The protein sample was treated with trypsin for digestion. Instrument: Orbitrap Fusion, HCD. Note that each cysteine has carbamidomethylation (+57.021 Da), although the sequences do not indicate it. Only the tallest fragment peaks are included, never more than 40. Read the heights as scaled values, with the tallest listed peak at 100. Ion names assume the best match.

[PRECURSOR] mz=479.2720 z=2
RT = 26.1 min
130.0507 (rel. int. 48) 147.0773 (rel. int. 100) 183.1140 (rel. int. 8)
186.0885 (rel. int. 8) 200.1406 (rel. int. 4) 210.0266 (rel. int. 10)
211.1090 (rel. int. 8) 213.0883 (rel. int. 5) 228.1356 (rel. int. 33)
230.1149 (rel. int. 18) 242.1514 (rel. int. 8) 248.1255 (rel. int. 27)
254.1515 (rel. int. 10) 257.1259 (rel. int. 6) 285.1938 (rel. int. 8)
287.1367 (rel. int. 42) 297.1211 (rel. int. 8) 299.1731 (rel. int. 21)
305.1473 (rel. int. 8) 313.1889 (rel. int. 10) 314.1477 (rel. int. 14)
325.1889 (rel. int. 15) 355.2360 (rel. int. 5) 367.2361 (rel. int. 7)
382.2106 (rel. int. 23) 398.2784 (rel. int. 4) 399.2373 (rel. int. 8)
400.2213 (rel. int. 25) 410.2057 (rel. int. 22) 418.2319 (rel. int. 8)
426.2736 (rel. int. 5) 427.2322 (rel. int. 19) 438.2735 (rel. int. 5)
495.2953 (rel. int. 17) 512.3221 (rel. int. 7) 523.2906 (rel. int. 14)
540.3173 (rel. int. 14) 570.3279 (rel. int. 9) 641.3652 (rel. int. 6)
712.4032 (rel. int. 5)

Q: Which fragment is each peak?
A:
- 147.08: y1
- 248.13: y2
- 305.15: y3
- 418.23: y4
- 228.14: b2
- 299.17: b3
- 427.23: b5
- 540.32: b6
- 130.05: y1-NH3
- 230.11: y2-H2O
- 287.14: y3-H2O
- 400.22: y4-H2O
- 570.33: y6-H2O
- 641.37: y7-H2O
- 712.40: y8-H2O
- 211.11: b2-NH3
- 410.21: b5-NH3
- 523.29: b6-NH3
- 200.14: a2
- 399.24: a5
- 512.32: a6
- 186.09: NA internal
- 242.15: AGL internal
- 257.13: NAA internal
- 313.19: AAGL internal
- 314.15: NAAG internal
- 355.24: AGLL internal

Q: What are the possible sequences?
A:
#1 INAAGLLGTQ 0.99